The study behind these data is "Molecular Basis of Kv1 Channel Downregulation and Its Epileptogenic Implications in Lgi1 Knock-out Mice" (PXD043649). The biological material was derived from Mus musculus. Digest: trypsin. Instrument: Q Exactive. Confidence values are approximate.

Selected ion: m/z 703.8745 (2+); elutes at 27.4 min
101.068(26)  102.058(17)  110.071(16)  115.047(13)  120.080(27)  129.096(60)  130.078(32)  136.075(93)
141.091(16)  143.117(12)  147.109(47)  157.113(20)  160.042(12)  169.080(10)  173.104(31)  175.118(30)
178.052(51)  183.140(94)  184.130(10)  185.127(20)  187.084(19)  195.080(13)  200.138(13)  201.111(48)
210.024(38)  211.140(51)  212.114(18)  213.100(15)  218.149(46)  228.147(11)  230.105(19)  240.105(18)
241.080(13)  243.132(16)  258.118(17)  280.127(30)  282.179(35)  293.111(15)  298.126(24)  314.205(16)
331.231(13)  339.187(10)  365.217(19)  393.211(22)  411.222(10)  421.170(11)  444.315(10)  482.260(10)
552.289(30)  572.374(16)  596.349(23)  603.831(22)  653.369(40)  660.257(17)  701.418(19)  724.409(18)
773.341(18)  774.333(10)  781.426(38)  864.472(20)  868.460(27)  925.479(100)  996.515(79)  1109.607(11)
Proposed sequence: EAPLAGSGAGPGPGLR 0.99
Elemental formula: C60H99N19O20 | Error: +2.2 ppm | Share of listed intensity explained: 29% | Bond coverage: 10 of 15 | Species: Mus musculus | Precursor neutral mass: 1405.734 Da
Fragment ions: y1 at 175.118; b3-H2O at 280.127; internal-APL at 282.179; b4-H2O at 393.211; b4 at 411.222; b5 at 482.260; y6 at 596.349; y14++ at 603.831; y7 at 653.369; y8 at 724.409; y9 at 781.426; y10 at 868.460; y11 at 925.479; y12 at 996.515; y13 at 1109.607